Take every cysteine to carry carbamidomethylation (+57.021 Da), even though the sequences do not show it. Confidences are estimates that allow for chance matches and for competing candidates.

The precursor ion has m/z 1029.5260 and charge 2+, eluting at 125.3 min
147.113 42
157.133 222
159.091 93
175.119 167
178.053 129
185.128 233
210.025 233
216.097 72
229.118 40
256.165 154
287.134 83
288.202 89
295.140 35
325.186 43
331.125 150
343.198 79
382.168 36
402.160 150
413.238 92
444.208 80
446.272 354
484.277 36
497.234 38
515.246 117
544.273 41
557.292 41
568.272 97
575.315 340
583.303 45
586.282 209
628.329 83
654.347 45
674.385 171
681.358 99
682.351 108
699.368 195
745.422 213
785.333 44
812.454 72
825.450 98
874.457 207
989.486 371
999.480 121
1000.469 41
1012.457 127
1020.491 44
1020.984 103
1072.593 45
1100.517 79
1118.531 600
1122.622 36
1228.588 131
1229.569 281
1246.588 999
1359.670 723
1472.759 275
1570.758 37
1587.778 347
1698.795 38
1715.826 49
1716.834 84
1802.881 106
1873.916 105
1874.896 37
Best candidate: AIASQDLLQEDEAVEGTLR (0.99)
Mods: none
Explained intensity: 81%
Protein match: AP complex subunit sigma (AP-1sigma-RA, B8A3Z2)
Taxon: Drosophila melanogaster
Order not fixed by the main ion series: A1-I2, G16-T17
Peak identities:
157.133,a2
175.119,y1
185.128,b2
216.097,SQ internal
229.118,DL internal
256.165,b3
287.134,ASQ internal
288.202,y2
325.186,b4-H2O
331.125,SQD internal
343.198,b4
402.160,ASQD internal
444.208,SQDL internal
446.272,y4
484.277,LLQE internal
568.272,b6-H2O
575.315,y5
586.282,b6
674.385,y6
681.358,b7-H2O
699.368,b7
745.422,y7
812.454,b8
874.457,y8
989.486,y9
1100.517,y10-H2O
1118.531,y10
1228.588,y11-H2O
1229.569,y11-NH3
1246.588,y11
1359.670,y12
1472.759,y13
1570.758,y14-NH3
1587.778,y14
1698.795,y15-NH3
1715.826,y15
1716.834,y15 isotope
1802.881,y16
1873.916,y17

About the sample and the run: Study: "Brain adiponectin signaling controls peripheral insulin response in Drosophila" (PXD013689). Sample origin: Drosophila melanogaster. Sample conditions: material: whole larvae lysate; extract: anti-Myc immunoprecipitation. The proteins had been digested by trypsin. Acquired on Q Exactive.